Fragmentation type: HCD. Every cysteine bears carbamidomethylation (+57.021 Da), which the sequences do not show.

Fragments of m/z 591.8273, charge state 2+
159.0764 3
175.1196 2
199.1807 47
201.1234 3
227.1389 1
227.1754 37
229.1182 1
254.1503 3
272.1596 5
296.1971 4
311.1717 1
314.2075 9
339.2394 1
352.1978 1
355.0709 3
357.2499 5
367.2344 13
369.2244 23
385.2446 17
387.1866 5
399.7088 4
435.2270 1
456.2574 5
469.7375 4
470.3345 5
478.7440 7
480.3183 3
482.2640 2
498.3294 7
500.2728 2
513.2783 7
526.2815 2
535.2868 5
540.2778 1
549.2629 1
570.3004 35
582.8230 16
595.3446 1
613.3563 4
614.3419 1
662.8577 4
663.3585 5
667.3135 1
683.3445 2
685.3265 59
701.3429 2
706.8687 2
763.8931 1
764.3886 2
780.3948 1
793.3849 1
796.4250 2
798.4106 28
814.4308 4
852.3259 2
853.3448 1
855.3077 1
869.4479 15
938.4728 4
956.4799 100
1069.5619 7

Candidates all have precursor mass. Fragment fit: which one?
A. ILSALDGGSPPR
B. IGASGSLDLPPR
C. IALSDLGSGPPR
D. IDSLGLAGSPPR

Choice A (ILSALDGGSPPR).

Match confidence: 0.99
What each peak is: 159.0764 (SA internal), 175.1196 (y1), 199.1807 (a2), 201.1234 (LS internal), 227.1754 (b2), 229.1182 (LD internal), 254.1503 (LSA-H2O internal), 272.1596 (LSA internal), 296.1971 (b3-H2O), 314.2075 (b3), 352.1978 (y3-NH3), 357.2499 (a4), 367.2344 (b4-H2O), 369.2244 (y3), 385.2446 (b4), 387.1866 (SALD internal), 399.7088 (y8++), 435.2270 (y9++), 456.2574 (y4), 469.7375 (y10-H2O++), 470.3345 (a5), 478.7440 (y10++), 480.3183 (b5-H2O), 498.3294 (b5), 513.2783 (y5), 526.2815 (y11-H2O++), 535.2868 (y11++), 570.3004 (y6), 582.8230 (parent-H2O++), 595.3446 (b6-H2O), 613.3563 (b6), 667.3135 (y7-H2O), 685.3265 (y7), 780.3948 (y8-H2O), 796.4250 (b9-H2O), 798.4106 (y8), 814.4308 (b9), 869.4479 (y9), 938.4728 (y10-H2O), 956.4799 (y10), 1069.5619 (y11)